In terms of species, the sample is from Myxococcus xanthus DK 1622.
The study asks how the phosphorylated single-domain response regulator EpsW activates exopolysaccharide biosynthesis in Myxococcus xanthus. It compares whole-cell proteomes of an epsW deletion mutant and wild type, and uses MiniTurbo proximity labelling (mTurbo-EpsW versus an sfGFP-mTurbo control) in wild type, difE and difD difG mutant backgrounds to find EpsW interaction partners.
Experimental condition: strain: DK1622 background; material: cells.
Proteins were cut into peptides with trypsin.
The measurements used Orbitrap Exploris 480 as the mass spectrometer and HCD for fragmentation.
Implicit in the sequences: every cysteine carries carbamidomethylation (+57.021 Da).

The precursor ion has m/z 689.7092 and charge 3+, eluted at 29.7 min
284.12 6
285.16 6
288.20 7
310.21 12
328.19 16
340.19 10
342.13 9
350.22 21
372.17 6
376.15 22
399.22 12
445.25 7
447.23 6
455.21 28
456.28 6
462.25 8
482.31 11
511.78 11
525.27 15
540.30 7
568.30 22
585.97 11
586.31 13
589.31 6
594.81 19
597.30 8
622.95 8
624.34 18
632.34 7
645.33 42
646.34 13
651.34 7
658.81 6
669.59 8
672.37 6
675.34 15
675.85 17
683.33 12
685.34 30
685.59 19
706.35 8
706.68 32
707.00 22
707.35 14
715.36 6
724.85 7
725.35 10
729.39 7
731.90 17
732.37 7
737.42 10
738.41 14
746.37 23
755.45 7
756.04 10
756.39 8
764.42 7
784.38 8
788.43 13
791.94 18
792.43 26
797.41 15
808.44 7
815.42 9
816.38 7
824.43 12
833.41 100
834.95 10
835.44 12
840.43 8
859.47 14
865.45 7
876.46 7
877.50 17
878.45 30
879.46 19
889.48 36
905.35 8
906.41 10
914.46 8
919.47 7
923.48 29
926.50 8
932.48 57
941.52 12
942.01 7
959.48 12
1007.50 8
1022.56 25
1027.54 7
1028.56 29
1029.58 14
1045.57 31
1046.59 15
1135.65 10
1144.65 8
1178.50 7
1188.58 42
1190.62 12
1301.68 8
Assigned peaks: 833.41 = y8 | 932.48 = y9 | 645.33 = y6 | 1045.57 = y10 | 1028.56 = y10-NH3 | 923.48 = b9 | 1022.56 = b10 | 746.37 = y7 | 328.19 = b3 | 525.27 = int(PLEGQ) | 738.41 = b7 | 399.22 = b4 | 834.95 = y16^2+ | 1135.65 = b11 | 340.19 = int(PLE) | 914.46 = y9-H2O | 1144.65 = y11 | 1027.54 = y10-H2O | 816.38 = y8-NH3
Call: VVEAPLEGQVLVSTGNLDAR - fairly high
Modifications: none
Calculated mass: 2066.1008 Da
Mass error: +2.4 ppm
Intensity explained: 31%
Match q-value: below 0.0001
Source protein: Polyketide synthase type I (MXAN_3620, Q1D6B6)
Position in protein: 1355-1374
Stretches of unproven order: V1-E3, P5-E7, G8-Q9, G15-R20